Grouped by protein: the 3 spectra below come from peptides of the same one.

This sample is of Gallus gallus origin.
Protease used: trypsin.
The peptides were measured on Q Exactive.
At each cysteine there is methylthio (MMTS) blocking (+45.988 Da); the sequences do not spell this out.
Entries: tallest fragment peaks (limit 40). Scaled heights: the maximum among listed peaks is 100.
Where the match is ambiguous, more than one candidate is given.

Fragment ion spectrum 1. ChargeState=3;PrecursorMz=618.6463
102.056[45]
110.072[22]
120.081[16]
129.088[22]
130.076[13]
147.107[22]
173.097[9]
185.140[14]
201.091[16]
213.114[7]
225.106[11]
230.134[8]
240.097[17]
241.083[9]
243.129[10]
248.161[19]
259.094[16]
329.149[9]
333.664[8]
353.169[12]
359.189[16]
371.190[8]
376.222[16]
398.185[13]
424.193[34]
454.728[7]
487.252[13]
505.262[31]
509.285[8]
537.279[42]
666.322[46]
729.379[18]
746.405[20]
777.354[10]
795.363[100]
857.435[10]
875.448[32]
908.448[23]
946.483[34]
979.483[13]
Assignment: HSQAIEELAEQLEQTK
Match probability: 0.99
Close rivals: -
Annotation: imm(E) = 102.056; imm(H) = 110.072; int(EE-H2O) = 241.083; y2 = 248.161; int(EE) = 259.094; b6^2 = 333.664; y3-NH3 = 359.189; int(EQL) = 371.190; y3 = 376.222; b7^2 = 398.185; b4 = 424.193; b8^2 = 454.728; y4-H2O = 487.252; y4 = 505.262; a5 = 509.285; b5 = 537.279; b6 = 666.322; y6-NH3 = 729.379; y6 = 746.405; b7-H2O = 777.354; b7 = 795.363; y7-H2O = 857.435; y7 = 875.448; b8 = 908.448; y8 = 946.483; b9 = 979.483

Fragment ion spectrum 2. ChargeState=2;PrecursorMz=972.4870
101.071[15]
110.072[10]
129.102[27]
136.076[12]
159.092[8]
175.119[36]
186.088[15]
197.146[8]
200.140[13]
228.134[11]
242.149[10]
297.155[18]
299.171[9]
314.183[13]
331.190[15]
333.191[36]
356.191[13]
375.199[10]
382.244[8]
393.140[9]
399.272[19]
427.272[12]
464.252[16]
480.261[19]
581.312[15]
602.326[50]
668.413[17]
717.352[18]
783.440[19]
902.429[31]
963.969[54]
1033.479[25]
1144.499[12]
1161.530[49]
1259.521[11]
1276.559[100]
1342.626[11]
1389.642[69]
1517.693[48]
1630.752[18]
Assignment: KANLQIDQMNADLNAER
Match probability: 0.99
Close rivals: -
Annotation: imm(Q) = 101.071; y1 = 175.119; int(AN) = 186.088; b2 = 200.140; int(NL) = 228.134; int(LQ) = 242.149; b3-NH3 = 297.155; int(ANL) = 299.171; b3 = 314.183; int(NLQ) = 356.191; y3 = 375.199; a4 = 399.272; b4 = 427.272; y5 = 602.326; b6 = 668.413; y6 = 717.352; b7 = 783.440; y8 = 902.429; precursor-NH3^2 = 963.969; y9 = 1033.479; y10-NH3 = 1144.499; y10 = 1161.530; y11-NH3 = 1259.521; y11 = 1276.559; b12 = 1342.626; y12 = 1389.642; y13 = 1517.693

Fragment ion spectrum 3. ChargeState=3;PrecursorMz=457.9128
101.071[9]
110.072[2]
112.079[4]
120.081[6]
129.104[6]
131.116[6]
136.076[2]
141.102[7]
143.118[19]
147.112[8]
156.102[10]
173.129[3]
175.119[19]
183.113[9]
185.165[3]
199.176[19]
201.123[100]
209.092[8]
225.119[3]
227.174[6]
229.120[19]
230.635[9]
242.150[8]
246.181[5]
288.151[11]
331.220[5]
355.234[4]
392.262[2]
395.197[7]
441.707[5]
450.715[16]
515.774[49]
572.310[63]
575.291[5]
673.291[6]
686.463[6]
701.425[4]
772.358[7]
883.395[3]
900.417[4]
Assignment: DILLQVDDERR
Match probability: 0.99
Close rivals: -
Annotation: imm(Q) = 101.071; y1 = 175.119; a2 = 201.123; b2 = 229.120; y3^2 = 230.635; int(LQ) = 242.150; y4^2 = 288.151; y2 = 331.220; int(LLQ) = 355.234; y6^2 = 395.197; y7-NH3^2 = 450.715; y8^2 = 515.774; y9^2 = 572.310; y4 = 575.291; y5-NH3 = 673.291; y6-NH3 = 772.358; y7-NH3 = 900.417

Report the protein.
Myosin-9 (MYH9, P14105).